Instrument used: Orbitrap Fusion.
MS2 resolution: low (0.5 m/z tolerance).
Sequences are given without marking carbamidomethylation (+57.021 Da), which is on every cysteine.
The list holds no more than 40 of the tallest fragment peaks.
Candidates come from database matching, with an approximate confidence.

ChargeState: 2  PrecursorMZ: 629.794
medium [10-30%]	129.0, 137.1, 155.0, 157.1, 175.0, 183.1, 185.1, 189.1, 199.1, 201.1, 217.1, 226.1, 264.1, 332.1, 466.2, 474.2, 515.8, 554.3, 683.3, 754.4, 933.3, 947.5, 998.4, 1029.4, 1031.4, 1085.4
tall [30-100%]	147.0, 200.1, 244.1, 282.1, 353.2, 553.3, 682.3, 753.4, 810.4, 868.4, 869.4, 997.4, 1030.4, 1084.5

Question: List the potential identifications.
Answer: SSSEDAESLAPR(+10) (99%)

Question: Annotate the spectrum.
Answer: 185.1 -> y1 | 282.1 -> y2 | 353.2 -> y3 | 466.2 -> y4 | 553.3 -> y5 | 682.3 -> y6 | 753.4 -> y7 | 868.4 -> y8 | 997.4 -> y9 | 1084.5 -> y10 | 175.0 -> b2 | 264.1 -> y2-H2O | 157.1 -> b2-H2O | 244.1 -> b3-H2O | 147.0 -> a2 | 554.3 -> y5+i | 683.3 -> y6+i | 754.4 -> y7+i | 869.4 -> y8+i | 998.4 -> y9+i | 1085.4 -> y10+i